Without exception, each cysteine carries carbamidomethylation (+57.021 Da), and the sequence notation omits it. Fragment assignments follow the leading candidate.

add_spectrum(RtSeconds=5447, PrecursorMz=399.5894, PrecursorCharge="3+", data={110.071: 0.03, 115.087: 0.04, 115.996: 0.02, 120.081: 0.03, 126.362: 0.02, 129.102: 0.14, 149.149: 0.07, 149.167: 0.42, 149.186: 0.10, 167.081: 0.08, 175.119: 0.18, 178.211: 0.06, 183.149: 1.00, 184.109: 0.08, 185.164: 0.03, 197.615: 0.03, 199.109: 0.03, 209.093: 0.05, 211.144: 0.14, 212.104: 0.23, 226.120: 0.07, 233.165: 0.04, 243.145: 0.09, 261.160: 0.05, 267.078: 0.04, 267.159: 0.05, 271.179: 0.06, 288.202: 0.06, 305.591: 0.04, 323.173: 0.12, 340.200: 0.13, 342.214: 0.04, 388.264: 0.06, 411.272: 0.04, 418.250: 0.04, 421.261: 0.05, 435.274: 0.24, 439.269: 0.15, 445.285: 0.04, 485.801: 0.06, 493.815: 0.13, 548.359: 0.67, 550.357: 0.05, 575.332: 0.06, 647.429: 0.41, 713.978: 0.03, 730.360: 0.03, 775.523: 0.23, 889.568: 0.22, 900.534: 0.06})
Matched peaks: 183.149 is a2, 548.359 is y4, 647.429 is y5, 435.274 is y3, 212.104 is internal PN, 775.523 is y6, 889.568 is y7, 175.119 is y1, 439.269 is internal PNKV, 211.144 is b2, 493.815 is y8++, 340.200 is internal PNK, 243.145 is internal NK, 184.109 is internal PN-CO, 288.202 is y2, 271.179 is y2-NH3, 388.264 is y6++, 550.357 is y9++, 267.159 is b5-NH3++, 261.160 is internal IF, 445.285 is y7++, 233.165 is internal IF-CO, 418.250 is y3-NH3, 342.214 is internal NKV, 120.081 is imm. F
Peptide call: PIPNKVIFIR [very strong, 99%]
Mods: none
Formula: C58H97N15O12
Share of listed intensity explained: 72%
Residues whose order the peaks leave open: none

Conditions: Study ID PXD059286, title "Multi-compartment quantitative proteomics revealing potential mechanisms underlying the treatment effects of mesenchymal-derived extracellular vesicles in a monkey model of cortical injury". Species of origin: Macaca mulatta. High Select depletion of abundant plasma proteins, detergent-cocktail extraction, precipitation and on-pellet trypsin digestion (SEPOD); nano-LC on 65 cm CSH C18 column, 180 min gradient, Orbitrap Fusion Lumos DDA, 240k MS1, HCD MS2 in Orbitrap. The sample: material: depleted plasma; health: cortical injury of primary motor cortex; time: 14 days after injury (before second infusion). The proteins underwent trypsin digestion. Tandem mass spectra were obtained on Orbitrap Fusion Lumos by means of HCD fragmentation.